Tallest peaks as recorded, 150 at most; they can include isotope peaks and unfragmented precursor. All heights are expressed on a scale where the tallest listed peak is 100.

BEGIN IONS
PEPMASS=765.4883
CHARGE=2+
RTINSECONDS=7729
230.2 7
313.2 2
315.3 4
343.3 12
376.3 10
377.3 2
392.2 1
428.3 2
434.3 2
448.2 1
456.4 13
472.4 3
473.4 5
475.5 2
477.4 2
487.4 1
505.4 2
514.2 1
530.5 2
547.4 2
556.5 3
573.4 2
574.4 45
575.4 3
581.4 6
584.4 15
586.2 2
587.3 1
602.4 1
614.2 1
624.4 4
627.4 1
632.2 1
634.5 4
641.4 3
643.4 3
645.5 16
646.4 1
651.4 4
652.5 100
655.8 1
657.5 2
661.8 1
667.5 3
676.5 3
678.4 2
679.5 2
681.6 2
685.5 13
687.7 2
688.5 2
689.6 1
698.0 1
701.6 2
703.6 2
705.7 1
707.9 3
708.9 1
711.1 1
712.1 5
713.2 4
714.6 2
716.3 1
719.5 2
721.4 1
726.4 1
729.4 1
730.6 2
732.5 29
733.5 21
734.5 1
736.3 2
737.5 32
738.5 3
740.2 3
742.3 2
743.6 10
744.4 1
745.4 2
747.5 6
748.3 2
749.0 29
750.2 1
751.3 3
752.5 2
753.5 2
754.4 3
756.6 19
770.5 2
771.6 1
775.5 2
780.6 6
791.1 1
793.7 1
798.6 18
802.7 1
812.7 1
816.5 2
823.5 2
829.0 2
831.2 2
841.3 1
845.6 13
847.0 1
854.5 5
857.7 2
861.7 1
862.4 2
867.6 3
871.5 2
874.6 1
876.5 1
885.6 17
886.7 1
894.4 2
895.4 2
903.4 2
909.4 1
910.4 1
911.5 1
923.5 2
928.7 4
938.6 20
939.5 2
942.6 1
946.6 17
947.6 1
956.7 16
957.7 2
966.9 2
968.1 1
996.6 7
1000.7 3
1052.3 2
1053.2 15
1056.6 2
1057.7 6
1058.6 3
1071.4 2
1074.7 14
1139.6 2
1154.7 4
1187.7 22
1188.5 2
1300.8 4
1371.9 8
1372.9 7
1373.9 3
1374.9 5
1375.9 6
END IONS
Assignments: y1 at 376.3; y3 at 574.4; y4 at 645.5; y5 at 732.5; y6 at 845.6; y7 at 946.6; y8 at 1074.7; y9 at 1187.7; b1 at 343.3; b2 at 456.4; b3 at 584.4; b4 at 685.5; b5 at 798.6; b6 at 885.6; b7 at 956.7; b9 at 1154.7; y8-H2O at 1056.6; y8-NH3 at 1057.7; b4-H2O at 667.5; b5-H2O at 780.6; b6-H2O at 867.6; b7-H2O at 938.6; a1 at 315.3; parent-H2O++ at 756.6; y1 13C at 377.3; y3 13C at 575.4; y4 13C at 646.4; b6 13C at 886.7; b7-H2O 13C at 939.5; y7 13C at 947.6; b7 13C at 957.7; y8-NH3 13C at 1058.6
Proposed sequence: (tmt)-ILQTLSAPTK(tmt) (prob. 99%)
Modifications: a TMT 6/10/11-plex tag on the N-terminus and a TMT 6/10/11-plex tag on K10 | Elemental formula: C64[13C]8H126N14[15N]2O19 | Monoisotopic mass: 1528.9594 Da | Error: +1.7 ppm | Matched intensity: 43% | Cleavages seen: 8 of 9 | Protein match: PAX-interacting protein 1 (PAXIP1, Q6ZW49) | Residues whose order the peaks leave open: P8-T9

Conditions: Derived from Homo sapiens. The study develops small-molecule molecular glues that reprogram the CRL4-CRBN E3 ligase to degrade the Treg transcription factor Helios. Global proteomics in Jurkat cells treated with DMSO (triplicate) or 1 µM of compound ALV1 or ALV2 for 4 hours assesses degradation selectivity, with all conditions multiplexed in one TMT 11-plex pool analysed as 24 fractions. Experimental condition: run type: fraction series; strain: Jurkat; material: cells; health: T-cell acute lymphoblastic leukemia cell line; time: 4 hours; tmt channels: vehicle (DMSO) x3, ALV1 1 µM, ALV2 1 µM; fraction: 14. The proteins underwent trypsin digestion. MS2 spectra: CID, acquired on Orbitrap Fusion Lumos. Fragment masses are of low resolution, good to about 0.5 m/z.